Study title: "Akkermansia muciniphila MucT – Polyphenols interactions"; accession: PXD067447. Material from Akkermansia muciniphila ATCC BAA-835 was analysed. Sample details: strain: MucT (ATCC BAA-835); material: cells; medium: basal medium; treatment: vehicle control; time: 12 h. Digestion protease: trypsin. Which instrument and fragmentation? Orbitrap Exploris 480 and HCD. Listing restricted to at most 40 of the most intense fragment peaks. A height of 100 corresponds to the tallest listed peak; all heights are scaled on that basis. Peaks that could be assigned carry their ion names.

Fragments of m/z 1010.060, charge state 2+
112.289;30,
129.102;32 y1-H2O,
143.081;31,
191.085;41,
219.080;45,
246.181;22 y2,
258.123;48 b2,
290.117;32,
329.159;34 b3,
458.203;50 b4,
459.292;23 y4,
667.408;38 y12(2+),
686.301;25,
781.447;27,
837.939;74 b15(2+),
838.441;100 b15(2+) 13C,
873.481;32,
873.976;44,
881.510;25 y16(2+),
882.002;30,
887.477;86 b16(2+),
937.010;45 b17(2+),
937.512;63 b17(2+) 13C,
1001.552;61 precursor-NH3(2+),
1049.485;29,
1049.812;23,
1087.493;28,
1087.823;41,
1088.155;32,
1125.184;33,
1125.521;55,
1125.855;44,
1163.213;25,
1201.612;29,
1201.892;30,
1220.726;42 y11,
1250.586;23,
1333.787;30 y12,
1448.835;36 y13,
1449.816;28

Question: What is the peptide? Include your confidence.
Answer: AWAEIDLGAIRHNLNVVK 99%

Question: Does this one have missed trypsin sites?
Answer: The count is 1, after R11.